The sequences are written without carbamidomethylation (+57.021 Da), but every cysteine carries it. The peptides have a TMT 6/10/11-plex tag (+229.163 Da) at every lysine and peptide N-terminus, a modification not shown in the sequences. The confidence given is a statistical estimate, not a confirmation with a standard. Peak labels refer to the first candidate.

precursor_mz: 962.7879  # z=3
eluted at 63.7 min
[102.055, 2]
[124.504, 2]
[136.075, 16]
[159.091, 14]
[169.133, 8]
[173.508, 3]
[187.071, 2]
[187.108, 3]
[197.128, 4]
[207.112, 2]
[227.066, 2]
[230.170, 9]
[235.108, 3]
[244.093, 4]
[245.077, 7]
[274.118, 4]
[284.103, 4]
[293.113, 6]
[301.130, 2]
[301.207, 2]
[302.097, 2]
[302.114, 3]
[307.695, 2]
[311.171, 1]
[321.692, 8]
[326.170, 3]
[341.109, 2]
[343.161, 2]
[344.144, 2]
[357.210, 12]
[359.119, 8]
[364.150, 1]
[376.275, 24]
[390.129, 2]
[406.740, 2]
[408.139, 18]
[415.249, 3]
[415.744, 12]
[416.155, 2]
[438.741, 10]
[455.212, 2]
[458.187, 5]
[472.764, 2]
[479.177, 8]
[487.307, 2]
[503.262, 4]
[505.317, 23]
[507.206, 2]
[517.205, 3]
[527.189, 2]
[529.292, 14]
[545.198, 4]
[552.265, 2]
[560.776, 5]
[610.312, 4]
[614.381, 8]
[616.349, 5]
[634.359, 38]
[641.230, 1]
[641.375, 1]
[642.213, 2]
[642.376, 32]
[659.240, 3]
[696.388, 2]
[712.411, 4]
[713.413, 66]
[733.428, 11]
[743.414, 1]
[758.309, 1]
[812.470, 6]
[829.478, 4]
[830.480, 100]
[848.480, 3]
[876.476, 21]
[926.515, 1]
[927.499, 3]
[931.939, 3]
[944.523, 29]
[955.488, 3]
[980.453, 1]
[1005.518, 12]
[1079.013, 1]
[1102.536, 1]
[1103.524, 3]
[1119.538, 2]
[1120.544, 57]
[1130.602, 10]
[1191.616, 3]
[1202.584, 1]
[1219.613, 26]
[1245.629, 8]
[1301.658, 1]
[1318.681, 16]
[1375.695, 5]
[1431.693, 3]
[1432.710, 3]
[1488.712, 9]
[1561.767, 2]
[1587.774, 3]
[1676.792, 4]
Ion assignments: 376.275 -> y1 +K; 505.317 -> y2 +E; 634.359 -> y3 +E; 733.428 -> y4 +V; 830.480 -> y5 +P; 415.744 -> y5^2; 944.523 -> y6 +N; 472.764 -> y6^2; 1130.602 -> y7 +W; 1245.629 -> y8 +D; 1431.693 -> y10 +GE; 1488.712 -> y11 +G; 1587.774 -> y12 +V; 301.207 -> b1 +A; 415.249 -> b2 +N; 529.292 -> b3 +N; 642.376 -> b4 +I; 713.413 -> b5 +A; 487.307 -> y2-H2O; 616.349 -> y3-H2O; 812.470 -> y5-H2O; 406.740 -> y5-H2O^2; 926.515 -> y6-H2O; 927.499 -> y6-NH3; 696.388 -> b5-NH3; 614.381 -> a4; 169.133 -> int. PV-CO; 187.071 -> int. GE; 197.128 -> int. PV; 227.066 -> int. ED-H2O; 244.093 -> int. GGE; 245.077 -> int. ED; 274.118 -> int. DW-CO; 301.130 -> int. WN; 302.097 -> int. GED; 302.114 -> int. DW; 311.171 -> int. NPV; 326.170 -> int. PVE; 343.161 -> int. VGGE; 344.144 -> int. EDV; 359.119 -> int. GGED; 416.155 -> int. DWN; 455.212 -> int. PVEE; 545.198 -> int. EDWN; 102.055 -> imm. E; 136.075 -> imm. Y; 159.091 -> imm. W; 230.170 -> cleaved tag
Possible sequences:
1. ANNIAY(+79.97)EDVVGGEDWNPVEEK | very high, 99%
Monoisotopic mass: 2885.3526 Da
Explained intensity: 64%
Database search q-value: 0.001
Source protein: Secretogranin-2 (SCG2, P13521)
Precursor neutral mass: 2885.342 Da
Order taken from the database: Y6-V9, G12-E13

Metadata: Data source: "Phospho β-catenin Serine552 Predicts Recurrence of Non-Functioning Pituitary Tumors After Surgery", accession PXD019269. The specimen is from Homo sapiens. Sample conditions: material: pituitary tumour tissue; clinical group: non-functioning pituitary tumour; extract: TiO2 phosphopeptide enrichment; tmt channels: non-invasive/non-recurrent (126), invasive (127, 129), recurrent (130); fraction: bRPLC fraction 7. Enzymatic digestion was performed using trypsin. Acquisition: HCD on LTQ Orbitrap.